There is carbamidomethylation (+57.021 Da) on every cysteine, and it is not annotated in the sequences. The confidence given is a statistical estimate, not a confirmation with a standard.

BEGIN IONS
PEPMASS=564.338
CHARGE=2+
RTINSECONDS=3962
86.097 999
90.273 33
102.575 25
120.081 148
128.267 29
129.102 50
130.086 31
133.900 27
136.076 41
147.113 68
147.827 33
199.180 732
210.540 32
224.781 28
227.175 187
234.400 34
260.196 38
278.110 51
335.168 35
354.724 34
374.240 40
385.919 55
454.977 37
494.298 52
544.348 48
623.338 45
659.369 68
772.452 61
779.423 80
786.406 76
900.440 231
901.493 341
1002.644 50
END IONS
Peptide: LIELDGLNIK
Confidence in the match: 99%
Competing matches: -
Modifications: none | Monoisotopic mass: 1126.6598 Da | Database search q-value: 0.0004 | Protein match: Chromosome undetermined scaffold_155, whole genome shotgun sequence (rab_C12, Q3SDP1) | Protein's organism: Paramecium tetraurelia | Neutral mass: 1126.661 Da
Ion assignments:
- imm(L/I), 86.097
- y1-H2O, 129.102
- y1-NH3, 130.086
- y1, 147.113
- a2, 199.180
- b2, 227.175
- y2, 260.196
- y3, 374.240
- y5, 544.348
- b6-H2O, 623.338
- y6, 659.369
- y7, 772.452
- y8, 901.493

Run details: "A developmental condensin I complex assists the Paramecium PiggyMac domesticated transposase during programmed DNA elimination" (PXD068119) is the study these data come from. The origin of the sample is Paramecium tetraurelia. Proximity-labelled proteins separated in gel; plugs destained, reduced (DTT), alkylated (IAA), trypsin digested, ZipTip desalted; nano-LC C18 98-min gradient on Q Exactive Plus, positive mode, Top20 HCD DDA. Proteolysis was carried out with trypsin.